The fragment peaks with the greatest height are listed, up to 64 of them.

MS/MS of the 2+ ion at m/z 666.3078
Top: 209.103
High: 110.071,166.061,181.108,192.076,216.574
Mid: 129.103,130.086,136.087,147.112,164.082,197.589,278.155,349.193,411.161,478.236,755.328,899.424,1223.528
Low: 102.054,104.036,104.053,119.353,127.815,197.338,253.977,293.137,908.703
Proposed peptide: AHSDICQVEAMK (99%)
Modified residues: none
Chemical formula: C54H90N16O19S2
Mass error: +0.1 ppm
Bonds covered: 7 of 11
Protein: GMP synthase [glutamine-hydrolyzing] subunit A (guaAA, Q58970)
Taxon: Methanocaldococcus jannaschii
Neutral mass: 1330.601 Da
Termini: one end was not made by the enzyme
Order not shown by the fragments: A1-H2, S3-D4, I5-Q7
Fragment annotation: 209.103 [b2], 110.071 [immonium H], 181.108 [a2], 129.103 [y1-H2O], 147.112 [y1], 349.193 [y3], 755.328 [b7], 278.155 [y2], 478.236 [y4], 130.086 [y1-NH3], 411.161 [b4], 102.054 [immonium E], 104.053 [immonium M]

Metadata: The sample was obtained from Methanocaldococcus jannaschii. Sample conditions: material: purified recombinant glutamine amidotransferase, in-gel tryptic peptides; genotype: D110N substitution. Proteins were cut into peptides with trypsin. MS instrument: Q Exactive HF.